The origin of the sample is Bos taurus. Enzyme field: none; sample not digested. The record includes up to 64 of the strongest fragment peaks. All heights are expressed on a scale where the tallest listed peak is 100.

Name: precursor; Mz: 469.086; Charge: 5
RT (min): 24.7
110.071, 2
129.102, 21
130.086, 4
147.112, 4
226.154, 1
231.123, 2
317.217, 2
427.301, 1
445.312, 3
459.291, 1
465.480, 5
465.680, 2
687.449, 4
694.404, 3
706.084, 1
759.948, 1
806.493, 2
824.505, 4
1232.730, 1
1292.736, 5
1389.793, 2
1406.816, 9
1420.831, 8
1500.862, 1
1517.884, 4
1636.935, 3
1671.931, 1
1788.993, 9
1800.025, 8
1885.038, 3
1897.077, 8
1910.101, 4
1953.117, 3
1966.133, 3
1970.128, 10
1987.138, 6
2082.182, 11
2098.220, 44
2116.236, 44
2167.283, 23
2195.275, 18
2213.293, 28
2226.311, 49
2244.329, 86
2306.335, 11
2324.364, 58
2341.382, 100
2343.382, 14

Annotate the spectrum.
| m/z | ion |
|---|---|
| 147.112 | y1 |
| 317.217 | y3 |
| 445.312 | y4 |
| 687.449 | y6 |
| 824.505 | y7 |
| 2116.236 | y17 |
| 706.084 | y17 3+ |
| 2244.329 | y18 |
| 226.154 | b2 |
| 1389.793 | b11 |
| 1517.884 | b12 |
| 1897.077 | b15 |
| 2082.182 | b17 |
| 2195.275 | b18 |
| 129.102 | y1-H2O |
| 130.086 | y1-NH3 |
| 427.301 | y4-H2O |
| 1500.862 | b12-NH3 |
| 1636.935 | b13-H2O |
| 2167.283 | a18 |
| 465.480 | prec-H2O 5+ |
| 465.680 | prec-NH3 5+ |
| 2341.382 | prec |
| 110.071 | imm(H) |

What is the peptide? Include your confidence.
PKFLRNMRFAKKHNKKGLK
Confidence in the match: near certain, 99%

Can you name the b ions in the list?
b2, b11, b12, b15, b17 and b18.

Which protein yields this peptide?
Large ribosomal subunit protein eL29 (RPL29, Q58DW3), residues 37 to 55.